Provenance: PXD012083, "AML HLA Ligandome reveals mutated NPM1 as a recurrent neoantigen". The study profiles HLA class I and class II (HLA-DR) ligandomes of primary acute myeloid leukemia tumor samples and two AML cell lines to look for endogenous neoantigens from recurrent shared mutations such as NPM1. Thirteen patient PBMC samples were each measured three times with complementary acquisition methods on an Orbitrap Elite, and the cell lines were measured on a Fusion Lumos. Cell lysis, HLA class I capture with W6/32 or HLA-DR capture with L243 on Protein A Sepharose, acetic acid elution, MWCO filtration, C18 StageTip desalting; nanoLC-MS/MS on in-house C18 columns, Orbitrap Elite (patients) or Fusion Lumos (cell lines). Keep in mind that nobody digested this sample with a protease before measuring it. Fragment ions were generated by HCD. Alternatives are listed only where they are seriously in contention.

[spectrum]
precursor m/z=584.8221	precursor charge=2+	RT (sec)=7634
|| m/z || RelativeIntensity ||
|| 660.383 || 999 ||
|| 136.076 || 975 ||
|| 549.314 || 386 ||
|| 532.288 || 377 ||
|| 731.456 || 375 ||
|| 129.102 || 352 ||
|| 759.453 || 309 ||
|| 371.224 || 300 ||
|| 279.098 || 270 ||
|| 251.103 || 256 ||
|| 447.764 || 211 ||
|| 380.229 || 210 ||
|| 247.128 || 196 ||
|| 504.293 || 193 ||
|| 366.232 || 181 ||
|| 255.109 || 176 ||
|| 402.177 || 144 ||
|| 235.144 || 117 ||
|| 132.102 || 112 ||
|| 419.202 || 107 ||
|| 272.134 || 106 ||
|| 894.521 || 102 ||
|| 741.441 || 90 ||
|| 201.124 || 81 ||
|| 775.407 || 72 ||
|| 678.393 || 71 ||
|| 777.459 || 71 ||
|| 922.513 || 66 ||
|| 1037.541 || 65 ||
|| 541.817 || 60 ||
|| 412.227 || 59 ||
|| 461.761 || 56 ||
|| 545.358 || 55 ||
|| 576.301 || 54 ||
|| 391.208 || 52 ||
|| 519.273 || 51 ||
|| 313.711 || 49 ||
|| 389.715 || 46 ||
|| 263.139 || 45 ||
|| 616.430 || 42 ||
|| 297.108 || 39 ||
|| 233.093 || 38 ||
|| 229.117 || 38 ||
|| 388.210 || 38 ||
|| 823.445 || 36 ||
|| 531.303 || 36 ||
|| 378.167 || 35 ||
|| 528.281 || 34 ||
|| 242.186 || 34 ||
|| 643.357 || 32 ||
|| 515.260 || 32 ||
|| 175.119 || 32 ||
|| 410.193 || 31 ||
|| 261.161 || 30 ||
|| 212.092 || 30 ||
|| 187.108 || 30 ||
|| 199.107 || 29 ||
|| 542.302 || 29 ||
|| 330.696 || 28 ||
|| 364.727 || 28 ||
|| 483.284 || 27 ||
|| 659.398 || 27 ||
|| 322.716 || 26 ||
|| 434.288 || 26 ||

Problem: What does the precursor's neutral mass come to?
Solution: M = (m/z − 1.00728) × 2 = 1167.630 Da.

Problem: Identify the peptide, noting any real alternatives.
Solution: DRFLKVYDL
ID confidence: 99%
Close rivals: none close

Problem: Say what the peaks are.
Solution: 132.10 y1 +L | 247.13 y2 +D | 410.19 y3 +Y | 272.13 b2 +DR | 419.20 b3 +F | 532.29 b4 +L | 660.38 b5 +K | 330.70 b5^2 | 759.45 b6 +V | 380.23 b6^2 | 922.51 b7 +Y | 461.76 b7^2 | 1037.54 b8 +D | 519.27 b8^2 | 229.12 y2-18 | 255.11 b2-17 | 402.18 b3-17 | 515.26 b4-17 | 643.36 b5-17 | 741.44 b6-18 | 371.22 b6-18^2 | 391.21 a3 | 504.29 a4 | 731.46 a6 | 894.52 a7 | 235.14 internal VY-28 | 242.19 internal LK | 251.10 internal YD-28 | 261.16 internal FL | 263.14 internal VY | 279.10 internal YD | 378.17 internal VYD | 545.36 internal RFLK | 136.08 immonium Y

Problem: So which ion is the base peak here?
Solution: m/z 660.383 = b5; the first 5 residues (DRFLK), charge 1+.

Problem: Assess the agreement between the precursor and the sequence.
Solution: We calculate m/z 584.8217, so the error is +0.7 ppm.

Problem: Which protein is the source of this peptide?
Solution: PAN2-PAN3 deadenylation complex catalytic subunit PAN2 (PAN2, Q504Q3), residues 264 to 272.